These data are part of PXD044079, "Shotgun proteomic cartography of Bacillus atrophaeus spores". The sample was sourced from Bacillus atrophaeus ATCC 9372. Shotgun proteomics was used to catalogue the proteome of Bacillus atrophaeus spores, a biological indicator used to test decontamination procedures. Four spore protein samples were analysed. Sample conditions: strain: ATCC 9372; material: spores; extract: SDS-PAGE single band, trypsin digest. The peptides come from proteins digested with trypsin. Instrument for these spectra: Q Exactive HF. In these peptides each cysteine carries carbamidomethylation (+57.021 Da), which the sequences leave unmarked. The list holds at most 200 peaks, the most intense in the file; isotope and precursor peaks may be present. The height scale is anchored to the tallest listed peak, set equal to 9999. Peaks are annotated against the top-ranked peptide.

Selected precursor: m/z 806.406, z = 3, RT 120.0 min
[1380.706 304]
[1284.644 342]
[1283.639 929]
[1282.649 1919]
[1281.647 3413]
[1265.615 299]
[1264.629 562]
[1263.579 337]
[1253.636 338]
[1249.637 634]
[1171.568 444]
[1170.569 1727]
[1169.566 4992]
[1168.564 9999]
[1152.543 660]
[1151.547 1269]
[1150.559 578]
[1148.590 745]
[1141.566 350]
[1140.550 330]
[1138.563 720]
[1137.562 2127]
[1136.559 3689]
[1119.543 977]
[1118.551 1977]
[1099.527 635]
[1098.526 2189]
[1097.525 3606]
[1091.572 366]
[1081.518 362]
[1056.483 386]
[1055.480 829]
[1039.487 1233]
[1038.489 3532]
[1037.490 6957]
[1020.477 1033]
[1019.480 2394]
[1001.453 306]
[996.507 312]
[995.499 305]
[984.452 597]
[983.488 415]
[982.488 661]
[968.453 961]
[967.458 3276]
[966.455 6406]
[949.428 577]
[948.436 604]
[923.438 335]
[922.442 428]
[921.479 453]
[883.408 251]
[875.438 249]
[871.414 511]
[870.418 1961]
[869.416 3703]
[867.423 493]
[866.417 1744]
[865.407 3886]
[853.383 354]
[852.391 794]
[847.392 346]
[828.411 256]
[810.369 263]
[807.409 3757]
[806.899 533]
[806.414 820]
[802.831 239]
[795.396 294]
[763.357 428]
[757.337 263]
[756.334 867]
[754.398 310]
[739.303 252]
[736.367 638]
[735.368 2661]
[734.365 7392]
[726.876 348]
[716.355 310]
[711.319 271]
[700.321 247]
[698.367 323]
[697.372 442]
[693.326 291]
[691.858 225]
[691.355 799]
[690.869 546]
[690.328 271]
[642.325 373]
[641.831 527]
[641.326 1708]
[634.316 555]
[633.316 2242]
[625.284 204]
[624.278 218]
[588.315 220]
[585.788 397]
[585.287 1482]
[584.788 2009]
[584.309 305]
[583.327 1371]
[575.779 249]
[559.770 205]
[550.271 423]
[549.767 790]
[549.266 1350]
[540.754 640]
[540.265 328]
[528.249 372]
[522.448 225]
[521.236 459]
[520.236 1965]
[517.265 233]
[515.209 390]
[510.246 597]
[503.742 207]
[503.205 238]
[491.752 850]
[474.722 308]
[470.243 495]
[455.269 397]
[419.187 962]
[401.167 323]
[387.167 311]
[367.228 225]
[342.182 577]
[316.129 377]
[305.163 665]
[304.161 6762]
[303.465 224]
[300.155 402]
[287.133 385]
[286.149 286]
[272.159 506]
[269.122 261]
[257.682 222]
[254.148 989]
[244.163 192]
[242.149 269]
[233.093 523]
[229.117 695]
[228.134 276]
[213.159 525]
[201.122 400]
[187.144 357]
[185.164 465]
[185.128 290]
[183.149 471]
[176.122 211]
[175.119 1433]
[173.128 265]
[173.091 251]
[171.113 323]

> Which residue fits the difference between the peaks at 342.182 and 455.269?
Here the gap is 113.087, a match for leucine or isoleucine (L/I) with its residue mass of 113.084.

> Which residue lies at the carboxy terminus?
Arginine [R].

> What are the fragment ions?
171.113 internal-VA; 173.091 internal-AT; 175.119 y1; 176.122 y1+i; 183.149 a2; 185.128 internal-AI; 185.164 internal-IV-28; 201.122 internal-DI-28; 213.159 internal-IV; 229.117 internal-DI; 233.093 internal-TM; 242.149 internal-LQ; 254.148 internal-VAT-18; 272.159 internal-VAT; 286.149 y2-18; 287.133 y2-17; 300.155 internal-IDA; 304.161 y2; 305.163 y2+i; 342.182 b3; 401.167 internal-GDID; 419.187 y3; 455.269 b4; 470.243 internal-PMLQ; 474.722 y8-18(2+); 503.205 y4-17; 510.246 y9-18(2+); 520.236 y4; 521.236 y4+i; 583.327 b5; 633.316 y5; 634.316 y5+i; 697.372 b6; 716.355 y6-18; 734.365 y6; 735.368 y6+i; 736.367 y6+2i; 847.392 y7-18; 852.391 b8-17; 865.407 y7; 866.417 y7+i; 867.423 y7+2i; 869.416 b8; 870.418 b8+i; 871.414 b8+2i; 948.436 y8-18; 949.428 y8-17; 966.455 y8; 967.458 y8+i; 968.453 y8+2i; 1019.480 y9-18; 1020.477 y9-18+i; 1037.490 y9; 1038.489 y9+i; 1039.487 y9+2i; 1097.525 b10; 1098.526 b10+i; 1099.527 b10+2i; 1118.551 y10-18; 1136.559 y10; 1137.562 y10+i; 1138.563 y10+2i; 1150.559 b11-18; 1151.547 b11-17; 1152.543 b11-17+i; 1168.564 b11; 1169.566 b11+i; 1170.569 b11+2i; 1171.568 b11+3i; 1249.637 y11; 1264.629 b12-17; 1281.647 b12; 1282.649 b12+i; 1380.706 b13

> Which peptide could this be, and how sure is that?
1) IPMLQNGDIDAIVATMTITDER, 95%